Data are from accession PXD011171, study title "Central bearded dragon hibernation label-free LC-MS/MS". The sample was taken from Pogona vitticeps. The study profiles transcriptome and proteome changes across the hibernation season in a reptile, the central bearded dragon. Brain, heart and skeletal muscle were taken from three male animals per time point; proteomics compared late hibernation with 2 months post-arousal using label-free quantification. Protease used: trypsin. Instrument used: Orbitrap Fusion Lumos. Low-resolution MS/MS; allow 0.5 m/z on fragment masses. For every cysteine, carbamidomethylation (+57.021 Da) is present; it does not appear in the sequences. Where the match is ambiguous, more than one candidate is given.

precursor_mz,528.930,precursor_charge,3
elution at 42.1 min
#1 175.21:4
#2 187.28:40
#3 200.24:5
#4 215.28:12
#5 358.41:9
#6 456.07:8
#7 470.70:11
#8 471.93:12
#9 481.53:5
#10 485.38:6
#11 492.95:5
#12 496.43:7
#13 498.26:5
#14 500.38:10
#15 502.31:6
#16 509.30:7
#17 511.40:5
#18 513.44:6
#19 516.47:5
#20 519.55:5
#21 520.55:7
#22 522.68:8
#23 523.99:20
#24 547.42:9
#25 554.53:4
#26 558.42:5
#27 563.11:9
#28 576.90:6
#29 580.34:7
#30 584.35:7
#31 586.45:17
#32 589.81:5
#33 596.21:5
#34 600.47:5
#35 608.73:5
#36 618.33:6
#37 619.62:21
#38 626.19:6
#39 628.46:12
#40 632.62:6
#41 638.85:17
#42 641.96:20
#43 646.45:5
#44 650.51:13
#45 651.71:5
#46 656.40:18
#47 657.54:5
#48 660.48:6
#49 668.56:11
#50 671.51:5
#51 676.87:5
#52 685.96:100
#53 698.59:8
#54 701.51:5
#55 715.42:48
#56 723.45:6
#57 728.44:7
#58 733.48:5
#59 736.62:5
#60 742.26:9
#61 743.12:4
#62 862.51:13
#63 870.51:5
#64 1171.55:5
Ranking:
* TLAQGDHFPAGEVSR (firm)
Elemental formula: C68H105N21O23; Theoretical neutral mass: 1583.7692 Da; Matched intensity: 45%; Protein match: Endoplasmic reticulum resident protein 29 (ERP29, A0A6J0UCC5); Taxon: Pogona vitticeps
Assigned peaks: y1+ (175.21), y5+ (547.42), y7+ (715.42), y7++ (358.41), y8+ (862.51), y9++ (500.38), y12++ (650.51), y13++ (685.96), y14++ (742.26), b2+ (215.28), b7+ (723.45), b8+ (870.51), y6-H2O+ (600.47), y14-H2O++ (733.48), a2+ (187.28), b6+ or y11++ (586.45)